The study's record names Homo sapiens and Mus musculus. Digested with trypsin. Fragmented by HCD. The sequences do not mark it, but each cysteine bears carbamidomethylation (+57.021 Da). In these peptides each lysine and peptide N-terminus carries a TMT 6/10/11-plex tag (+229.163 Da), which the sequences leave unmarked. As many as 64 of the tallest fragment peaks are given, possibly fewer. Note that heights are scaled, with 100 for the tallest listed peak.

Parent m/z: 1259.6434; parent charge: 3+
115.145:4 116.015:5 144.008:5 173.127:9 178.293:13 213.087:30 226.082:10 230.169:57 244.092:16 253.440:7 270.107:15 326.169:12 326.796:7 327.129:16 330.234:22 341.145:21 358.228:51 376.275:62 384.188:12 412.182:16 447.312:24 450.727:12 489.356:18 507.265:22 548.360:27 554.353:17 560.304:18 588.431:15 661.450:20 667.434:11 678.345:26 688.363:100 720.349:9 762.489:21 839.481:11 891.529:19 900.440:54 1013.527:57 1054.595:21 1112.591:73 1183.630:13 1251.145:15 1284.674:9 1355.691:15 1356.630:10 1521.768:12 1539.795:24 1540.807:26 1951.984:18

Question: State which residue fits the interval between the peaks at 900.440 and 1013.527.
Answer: The step is 113.087; leucine or isoleucine (L/I) has residue mass 113.084 and matches it.

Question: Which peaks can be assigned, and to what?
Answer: 376.275: y1, 447.312: y2, 548.360: y3, 661.450: y4, 762.489: y5, 891.529: y6, 1054.595: y7, 1183.630: y8, 1284.674: y9, 1539.795: y12, 560.304: b3, 688.363: b4, 900.440: b6, 1013.527: b7, 1112.591: b8, 1355.691: b10, 213.087: PD internal, 226.082: NE-H2O internal, 244.092: NE internal, 270.107: PDG internal, 326.169: PDL internal, 341.145: QPD internal, 412.182: AQPD internal, 230.169: intact tag, 1540.807: y12 iso1

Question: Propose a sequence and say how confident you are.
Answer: {"VCAQPDLVNETVTGLPDGAAPTGTEYETLTAK": "99%"}

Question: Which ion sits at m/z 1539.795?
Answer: At m/z 1539.795 the ion is y12, which denotes the last 12 residues (PTGTEYETLTAK), charge 1+.

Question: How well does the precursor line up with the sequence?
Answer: Computed m/z 1259.6483, giving -3.9 ppm error.

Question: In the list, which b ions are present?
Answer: b3, b4, b6, b7, b8 and b10.

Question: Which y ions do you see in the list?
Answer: y1, y2, y3, y4, y5, y6, y7, y8, y9 and y12.